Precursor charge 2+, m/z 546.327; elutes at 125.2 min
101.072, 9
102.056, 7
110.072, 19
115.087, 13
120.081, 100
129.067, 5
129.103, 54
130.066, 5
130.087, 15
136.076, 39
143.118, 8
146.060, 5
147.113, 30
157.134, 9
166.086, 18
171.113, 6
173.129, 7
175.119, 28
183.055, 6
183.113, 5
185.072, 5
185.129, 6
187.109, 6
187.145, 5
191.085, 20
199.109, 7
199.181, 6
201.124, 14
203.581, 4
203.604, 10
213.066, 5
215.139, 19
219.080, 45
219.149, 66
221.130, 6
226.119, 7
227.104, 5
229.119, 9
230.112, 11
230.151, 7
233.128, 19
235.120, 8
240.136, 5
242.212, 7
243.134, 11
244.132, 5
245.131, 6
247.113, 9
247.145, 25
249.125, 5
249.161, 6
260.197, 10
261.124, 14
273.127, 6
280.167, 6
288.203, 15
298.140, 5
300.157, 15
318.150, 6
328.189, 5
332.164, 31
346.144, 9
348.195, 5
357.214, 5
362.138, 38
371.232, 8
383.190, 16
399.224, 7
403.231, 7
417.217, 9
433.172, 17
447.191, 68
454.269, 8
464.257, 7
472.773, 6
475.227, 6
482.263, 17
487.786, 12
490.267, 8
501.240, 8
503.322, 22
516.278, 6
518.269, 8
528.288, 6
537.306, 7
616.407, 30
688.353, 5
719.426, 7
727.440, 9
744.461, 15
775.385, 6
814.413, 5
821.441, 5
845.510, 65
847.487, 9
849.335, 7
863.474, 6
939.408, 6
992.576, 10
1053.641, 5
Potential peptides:
#1 VFTQLGSVLK | very high
Modified residues: none; Molecular formula: C51H86N12O14; Calculated mass: 1090.6386 Da; Explained intensity: 37%; Backbone bonds with an ion: 7 of 9; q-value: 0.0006; Source protein: Protein arginine methyltransferase NDUFAF7, mitochondrial (NDUFAF7, Q7L592); Residues: 137-146; Protein's organism: Homo sapiens; Neutral mass: 1090.639 Da
Peak annotations: y1 +K = 147.11, y2 +L = 260.20, y5 +GSV = 503.32, y6 +L = 616.41, y7 +Q = 744.46, y8 +T = 845.51, y9 +F = 992.58, b2 +VF = 247.15, b3 +T = 348.20, y1-H2O = 129.10, y1-NH3 = 130.09, y7-NH3 = 727.44, y9-H2O²⁺ = 487.79, a2 = 219.15, int(GSV-H2O) = 226.12, int(GSV) = 244.13, int(LGSV) = 357.21, int(FTQL) = 490.27, Q immonium = 101.07, F immonium = 120.08

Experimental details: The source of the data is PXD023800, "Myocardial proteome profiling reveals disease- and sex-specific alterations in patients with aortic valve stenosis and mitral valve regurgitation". The sample derives from Homo sapiens. Conditions of this sample: run type: pooled QC; method: Q Exactive HF-X, label-free data-dependent acquisition, unfractionated. Protease for the digest: trypsin. Fragmentation was done with HCD.